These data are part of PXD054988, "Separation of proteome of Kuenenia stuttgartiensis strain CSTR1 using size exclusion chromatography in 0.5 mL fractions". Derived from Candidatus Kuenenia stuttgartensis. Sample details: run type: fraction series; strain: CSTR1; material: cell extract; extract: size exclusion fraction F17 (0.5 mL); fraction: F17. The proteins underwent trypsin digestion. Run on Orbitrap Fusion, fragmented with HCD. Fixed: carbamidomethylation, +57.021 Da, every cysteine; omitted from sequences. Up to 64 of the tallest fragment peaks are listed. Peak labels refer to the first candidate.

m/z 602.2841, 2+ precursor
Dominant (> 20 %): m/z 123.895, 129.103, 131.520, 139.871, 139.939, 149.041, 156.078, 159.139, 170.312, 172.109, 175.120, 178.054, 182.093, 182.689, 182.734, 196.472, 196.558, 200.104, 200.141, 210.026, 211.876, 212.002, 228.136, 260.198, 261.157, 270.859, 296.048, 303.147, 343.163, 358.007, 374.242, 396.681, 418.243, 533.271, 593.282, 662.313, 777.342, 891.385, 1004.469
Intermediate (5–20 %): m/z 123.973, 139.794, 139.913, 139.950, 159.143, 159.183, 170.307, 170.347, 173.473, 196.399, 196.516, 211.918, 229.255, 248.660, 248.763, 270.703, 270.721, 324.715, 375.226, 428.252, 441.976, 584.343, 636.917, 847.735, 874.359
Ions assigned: a2 172.109; y1 175.120; b2-H2O 182.093; b2 200.104; internal LND 343.163; y4 418.243; y5 533.271; p-H2O^2 593.282; y6 662.313; y7 777.342; y8-NH3 874.359; y8 891.385; y9 1004.469
Interpretation: QALNDEDGSVR (99%)
Chemical formula: C47H78N16O21
Monoisotopic mass: 1202.5527 Da
Intensity explained: 34%
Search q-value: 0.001
Organism: Kuenenia stuttgartiensis
Residues whose order the peaks leave open: Q1-A2, G8-V10